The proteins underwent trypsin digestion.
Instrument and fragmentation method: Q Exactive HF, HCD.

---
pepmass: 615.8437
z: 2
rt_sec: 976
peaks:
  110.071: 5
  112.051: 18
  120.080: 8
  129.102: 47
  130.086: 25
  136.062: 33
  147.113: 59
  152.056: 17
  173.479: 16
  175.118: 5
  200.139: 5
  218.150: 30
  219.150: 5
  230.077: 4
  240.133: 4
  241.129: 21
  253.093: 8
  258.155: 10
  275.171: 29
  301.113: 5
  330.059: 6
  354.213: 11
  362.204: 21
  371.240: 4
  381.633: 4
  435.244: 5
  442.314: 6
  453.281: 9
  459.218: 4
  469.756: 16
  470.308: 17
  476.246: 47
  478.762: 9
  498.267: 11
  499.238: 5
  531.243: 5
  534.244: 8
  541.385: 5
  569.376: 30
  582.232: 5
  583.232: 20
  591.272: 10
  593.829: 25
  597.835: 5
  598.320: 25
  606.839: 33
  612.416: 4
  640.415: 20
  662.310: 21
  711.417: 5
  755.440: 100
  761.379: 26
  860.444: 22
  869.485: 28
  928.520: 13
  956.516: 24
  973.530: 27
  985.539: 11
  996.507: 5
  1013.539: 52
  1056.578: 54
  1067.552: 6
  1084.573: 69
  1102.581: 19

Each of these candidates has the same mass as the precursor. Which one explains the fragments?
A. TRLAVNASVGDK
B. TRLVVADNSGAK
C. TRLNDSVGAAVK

The answer is B.

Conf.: secure, 99%
Fragment matches: 129.102 is y_1-H2O; 130.086 is y_1-NH3; 147.113 is y_1; 200.139 is y_2-H2O; 218.150 is y_2; 230.077 is int DN; 241.129 is b_2-NH3; 258.155 is b_2; 275.171 is y_3; 301.113 is int ADN; 354.213 is b_3-NH3; 362.204 is y_4; 371.240 is b_3; 435.244 is b_8²⁺; 442.314 is a_4; 453.281 is b_4-NH3; 459.218 is y_5-NH3; 469.756 is b_9-H2O²⁺; 470.308 is b_4; 476.246 is y_5; 478.762 is b_9²⁺; 498.267 is b_10-H2O²⁺; 541.385 is a_5; 569.376 is b_5; 591.272 is y_6; 606.839 is precursor-H2O²⁺; 612.416 is a_6; 640.415 is b_6; 662.310 is y_7; 755.440 is b_7; 761.379 is y_8; 860.444 is y_9; 869.485 is b_8; 928.520 is a_9; 956.516 is b_9; 973.530 is y_10; 985.539 is a_10; 996.507 is b_10-NH3; 1013.539 is b_10; 1056.578 is a_11; 1067.552 is b_11-NH3; 1084.573 is b_11